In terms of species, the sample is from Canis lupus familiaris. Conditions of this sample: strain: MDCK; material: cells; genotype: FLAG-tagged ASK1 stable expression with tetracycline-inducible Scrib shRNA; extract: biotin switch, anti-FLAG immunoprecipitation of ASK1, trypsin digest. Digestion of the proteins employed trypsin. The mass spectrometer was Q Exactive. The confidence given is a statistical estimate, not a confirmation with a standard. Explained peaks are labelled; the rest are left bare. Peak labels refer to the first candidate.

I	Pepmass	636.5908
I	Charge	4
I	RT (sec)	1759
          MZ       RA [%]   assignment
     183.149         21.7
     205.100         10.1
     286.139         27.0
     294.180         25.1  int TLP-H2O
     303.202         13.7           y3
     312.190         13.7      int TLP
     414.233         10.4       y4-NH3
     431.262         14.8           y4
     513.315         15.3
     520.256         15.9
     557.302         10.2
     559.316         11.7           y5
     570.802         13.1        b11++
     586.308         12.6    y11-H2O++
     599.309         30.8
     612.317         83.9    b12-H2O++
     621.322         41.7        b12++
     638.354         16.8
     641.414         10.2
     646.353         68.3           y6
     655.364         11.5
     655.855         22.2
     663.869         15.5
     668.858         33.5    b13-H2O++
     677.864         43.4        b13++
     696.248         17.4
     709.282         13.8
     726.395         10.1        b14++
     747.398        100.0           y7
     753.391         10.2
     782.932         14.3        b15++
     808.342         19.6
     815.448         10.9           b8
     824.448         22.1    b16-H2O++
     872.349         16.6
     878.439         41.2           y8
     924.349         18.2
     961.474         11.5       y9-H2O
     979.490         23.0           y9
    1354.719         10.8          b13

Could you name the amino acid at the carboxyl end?
Lysine [K].

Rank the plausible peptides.
ALGTHVVHSTHTLPLTMTSQQGVK (confident, 99%)

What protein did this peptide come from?
Latent-transforming growth factor beta-binding protein 1 (LTBP1, A0A8P0SBA8), residues 441 to 464 (other genes whose proteins hold it: 18).